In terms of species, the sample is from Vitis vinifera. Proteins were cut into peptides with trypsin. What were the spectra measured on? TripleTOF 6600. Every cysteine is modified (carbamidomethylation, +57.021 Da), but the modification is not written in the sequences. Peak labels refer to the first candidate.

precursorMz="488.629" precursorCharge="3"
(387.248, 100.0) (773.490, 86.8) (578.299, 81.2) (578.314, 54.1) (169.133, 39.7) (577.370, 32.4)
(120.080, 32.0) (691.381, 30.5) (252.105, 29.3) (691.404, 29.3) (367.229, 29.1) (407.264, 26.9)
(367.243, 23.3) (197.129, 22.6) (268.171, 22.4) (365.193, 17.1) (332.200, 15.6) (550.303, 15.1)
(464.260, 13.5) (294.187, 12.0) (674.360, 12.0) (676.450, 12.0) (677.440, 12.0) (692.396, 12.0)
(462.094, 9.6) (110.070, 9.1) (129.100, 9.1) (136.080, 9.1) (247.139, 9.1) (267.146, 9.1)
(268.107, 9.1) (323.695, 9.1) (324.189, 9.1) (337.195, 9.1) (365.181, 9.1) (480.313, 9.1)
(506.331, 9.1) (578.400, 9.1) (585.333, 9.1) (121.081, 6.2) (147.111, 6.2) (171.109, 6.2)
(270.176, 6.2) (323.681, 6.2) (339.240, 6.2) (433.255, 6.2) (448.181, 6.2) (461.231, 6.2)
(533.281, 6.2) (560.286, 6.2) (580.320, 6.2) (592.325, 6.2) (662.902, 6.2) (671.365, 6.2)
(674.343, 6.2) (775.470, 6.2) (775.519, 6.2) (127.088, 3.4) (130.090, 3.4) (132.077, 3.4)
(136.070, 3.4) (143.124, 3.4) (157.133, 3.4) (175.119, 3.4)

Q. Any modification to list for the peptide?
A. No, nothing to report.

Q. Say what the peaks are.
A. 147.111 [y1 +K] | 407.264 [y3 +IF] | 506.331 [y4 +V] | 577.370 [y5 +A] | 773.490 [y7 +PV] | 387.248 [y7^2+] | 252.105 [b3 +GGH] | 365.193 [b4 +I] | 464.260 [b5 +V] | 578.299 [b6 +N] | 691.381 [b7 +I] | 129.100 [y1-H2O] | 560.286 [b6-H2O] | 674.360 [b7-NH3] | 337.195 [b7-H2O^2+] | 550.303 [a6] | 169.133 [PV-CO internal] | 171.109 [VA internal] | 197.129 [PV internal] | 270.176 [VAV internal] | 367.229 [PVAV internal] | 480.313 [PVAVI internal] | 110.070 [immonium H] | 120.080 [immonium F] | 121.081 [immonium F isotope] | 692.396 [b7 isotope]

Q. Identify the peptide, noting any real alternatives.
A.
1. GGHIVNIPVAVIFK: almost certain, 99%

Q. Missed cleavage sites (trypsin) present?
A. No, none.